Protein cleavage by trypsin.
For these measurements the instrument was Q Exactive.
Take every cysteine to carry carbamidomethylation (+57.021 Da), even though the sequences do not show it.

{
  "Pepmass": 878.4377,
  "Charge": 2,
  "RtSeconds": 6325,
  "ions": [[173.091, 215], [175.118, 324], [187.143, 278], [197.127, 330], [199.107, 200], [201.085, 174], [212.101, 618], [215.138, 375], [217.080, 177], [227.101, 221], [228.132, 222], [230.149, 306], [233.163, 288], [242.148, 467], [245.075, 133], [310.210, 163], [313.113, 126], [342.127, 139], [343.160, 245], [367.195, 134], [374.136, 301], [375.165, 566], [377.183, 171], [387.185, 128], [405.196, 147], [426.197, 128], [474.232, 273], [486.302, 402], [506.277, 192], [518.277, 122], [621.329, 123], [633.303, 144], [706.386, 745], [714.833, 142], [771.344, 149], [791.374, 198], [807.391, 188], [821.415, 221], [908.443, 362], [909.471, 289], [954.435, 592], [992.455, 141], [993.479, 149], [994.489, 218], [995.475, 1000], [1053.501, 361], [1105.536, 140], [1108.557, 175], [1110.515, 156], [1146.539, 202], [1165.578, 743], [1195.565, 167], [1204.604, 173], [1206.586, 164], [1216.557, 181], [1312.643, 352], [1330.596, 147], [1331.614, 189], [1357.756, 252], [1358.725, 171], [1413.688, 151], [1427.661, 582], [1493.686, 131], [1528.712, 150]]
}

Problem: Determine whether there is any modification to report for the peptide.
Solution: Yes. Present: deamidation on N10.

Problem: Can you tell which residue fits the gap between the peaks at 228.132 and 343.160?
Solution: gap=115.028; residue=aspartate (D); residue mass=115.027

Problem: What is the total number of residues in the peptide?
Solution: The peptide has 16 residues.

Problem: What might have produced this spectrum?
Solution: LNDTFGLSSN[Deamidated]GYPTIR
Est. probability: 0.90

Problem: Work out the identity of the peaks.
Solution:
| m/z | ion |
|---|---|
| 175.118 | y1 |
| 228.132 | b2 |
| 343.160 | b3 |
| 426.197 | b4-H2O |
| 486.302 | y4 |
| 706.386 | y6 |
| 821.415 | y7 |
| 908.443 | y8 |
| 995.475 | y9 |
| 1108.557 | y10 |
| 1165.578 | y11 |
| 1312.643 | y12 |
| 1413.688 | y13 |
| 1528.712 | y14 |

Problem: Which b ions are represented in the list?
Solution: b2 and b3.

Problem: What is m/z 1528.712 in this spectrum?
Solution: It is y14 at m/z 1528.712: the last 14 residues (DTFGLSSNGYPTIR), charge 1+.